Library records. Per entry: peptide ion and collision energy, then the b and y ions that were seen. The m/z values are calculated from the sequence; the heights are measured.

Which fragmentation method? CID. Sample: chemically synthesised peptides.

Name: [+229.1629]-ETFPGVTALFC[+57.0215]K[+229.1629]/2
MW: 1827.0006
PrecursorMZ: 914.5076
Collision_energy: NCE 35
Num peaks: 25
359.213 13 b1
376.276 5 y1
460.260 21 b2
536.306 14 y2
562.820 8 y8 2+
607.329 35 b3
611.347 2 y9 2+
683.375 20 y3
684.881 2 y10 2+
704.382 3 b4
761.403 9 b5
796.459 14 y4
860.472 16 b6
867.496 13 y5
961.519 7 b7
968.544 28 y6
1032.556 9 b8
1067.612 5 y7
1124.634 9 y8
1145.640 12 b9
1221.686 100 y9
1292.709 7 b10
1368.755 12 y10
1452.740 4 b11
1469.802 13 y11

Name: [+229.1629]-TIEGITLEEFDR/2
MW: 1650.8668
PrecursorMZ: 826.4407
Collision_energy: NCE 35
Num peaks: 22
290.146 1 y2
331.218 28 b1
437.214 32 y3
444.302 28 b2
566.257 56 y4
573.345 70 b3
630.366 32 b4
661.335 2 y11 2+
695.299 11 y5
743.450 51 b5
808.384 23 y6
844.498 30 b6
909.431 36 y7
957.582 21 b7
1022.515 11 y8
1079.537 100 y9
1086.624 68 b8
1208.579 47 y10
1215.667 43 b9
1321.663 45 y11
1362.735 9 b10
1477.762 93 b11

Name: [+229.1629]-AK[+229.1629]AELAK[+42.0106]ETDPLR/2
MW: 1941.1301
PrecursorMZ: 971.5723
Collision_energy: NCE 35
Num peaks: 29
301.207 1 b1
385.256 86 y3
486.261 1 y8 2+
500.283 3 y4
521.837 2 b6 2+
601.330 7 y5
606.889 4 b7 2+
642.843 4 y11 2+
658.465 11 b2
671.411 9 b8 2+
721.935 4 b9 2+
729.502 7 b3
730.373 7 y6
779.448 27 b10 2+
821.472 6 y12 2+
827.974 6 b11 2+
858.545 25 b4
884.516 18 b12 2+
900.479 6 y7
1042.666 10 b6
1084.600 12 y9
1212.772 9 b7
1213.642 12 y10
1284.679 8 y11
1341.814 15 b8
1442.862 4 b9
1557.889 100 b10
1641.937 2 y12
1768.026 5 b12

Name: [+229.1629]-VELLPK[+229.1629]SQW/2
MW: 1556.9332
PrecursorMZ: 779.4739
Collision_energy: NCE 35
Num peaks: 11
329.239 9 b1
458.281 37 b2
569.884 21 b6 2+
571.365 46 b3
613.400 12 b7 2+
677.429 49 b8 2+
684.449 69 b4
874.498 100 y5
987.582 26 y6
1100.667 22 y7
1229.709 24 y8

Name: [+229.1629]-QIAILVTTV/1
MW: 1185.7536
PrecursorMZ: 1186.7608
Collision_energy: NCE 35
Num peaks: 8
358.229 4 b1
471.313 9 b2
542.350 23 b3
655.434 42 b4
768.518 69 b5
867.586 100 b6
968.634 48 b7
1069.682 11 b8

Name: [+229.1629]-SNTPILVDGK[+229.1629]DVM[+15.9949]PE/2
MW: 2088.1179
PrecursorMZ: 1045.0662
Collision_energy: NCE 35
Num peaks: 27
431.245 5 b2
532.293 17 b3
568.279 3 y8 2+
629.346 11 b4
674.355 3 y10 2+
730.897 3 y11 2+
742.430 29 b5
799.961 79 b11 2+
829.947 4 y13 2+
849.496 36 b12 2+
855.514 31 b6
886.969 5 y14 2+
923.013 56 b13 2+
954.582 59 b7
963.502 9 y6
971.540 20 b14 2+
1020.523 71 y7
1069.609 100 b8
1126.631 3 b9
1135.550 36 y8
1234.619 8 y9
1347.703 5 y10
1483.888 1 b10
1557.840 8 y12
1598.915 1 b11
1658.887 1 y13
1697.984 3 b12

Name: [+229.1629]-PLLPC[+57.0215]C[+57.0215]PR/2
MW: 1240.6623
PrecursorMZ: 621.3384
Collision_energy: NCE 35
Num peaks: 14
272.172 5 y2
327.223 2 b1
345.147 1 y5 2+
432.202 4 y3
440.307 50 b2
553.391 91 b3
592.233 4 y4
650.444 1 b4
689.286 100 y5
802.370 30 y6
810.474 9 b5
915.454 12 y7
970.505 19 b6
1067.558 5 b7

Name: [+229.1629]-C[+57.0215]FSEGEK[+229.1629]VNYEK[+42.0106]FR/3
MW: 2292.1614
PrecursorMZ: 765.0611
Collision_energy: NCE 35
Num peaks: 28
322.187 4 y2
390.201 19 b1
492.293 34 y3
537.269 12 b2
621.336 8 y4
624.301 8 b3
648.837 52 b7 2+
677.888 50 y8 2+
698.371 60 b8 2+
742.409 13 y9 2+
753.344 38 b4
755.392 42 b9 2+
770.920 9 y10 2+
784.399 22 y5
810.365 10 b5
835.441 11 y11 2+
836.924 17 b10 2+
878.957 38 y12 2+
898.442 32 y6
901.445 100 b11 2+
939.408 34 b6
952.491 66 y13 2+
986.498 58 b12 2+
997.510 19 y7
1060.032 51 b13 2+
1296.666 2 b7
1354.768 5 y8
1395.734 2 b8

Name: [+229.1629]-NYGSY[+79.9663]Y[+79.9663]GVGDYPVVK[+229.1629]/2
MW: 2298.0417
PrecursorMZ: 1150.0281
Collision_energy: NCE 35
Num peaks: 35
344.213 7 b1
376.276 68 y1
475.344 23 y2
503.792 4 y7 2+
507.276 16 b2
553.326 3 y8 2+
564.298 7 b3
574.413 5 y3
651.330 5 b4
671.465 49 y4
703.352 29 y10 2+
824.867 11 y11 2+
834.529 100 y5
868.383 15 y12 2+
894.360 6 b5
896.893 3 y13 2+
949.556 9 y6
978.425 15 y14 2+
1006.577 29 y7
1105.646 66 y8
1137.389 5 b6
1162.667 6 y9
1194.411 19 b7
1293.479 16 b8
1350.501 12 b9
1405.697 5 y10
1465.528 77 b10
1628.591 35 b11
1648.726 9 y11
1725.644 7 b12
1735.758 2 y12
1792.780 10 y13
1824.712 31 b13
1923.781 22 b14
1955.843 8 y14

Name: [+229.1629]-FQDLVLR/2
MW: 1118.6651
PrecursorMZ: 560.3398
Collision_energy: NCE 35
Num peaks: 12
175.119 8 y1
288.203 2 y2
377.239 5 b1
387.271 1 y3
500.355 100 y4
505.297 4 b2
615.382 2 y5
620.324 98 b3
733.408 14 b4
743.441 6 y6
832.477 30 b5
945.561 19 b6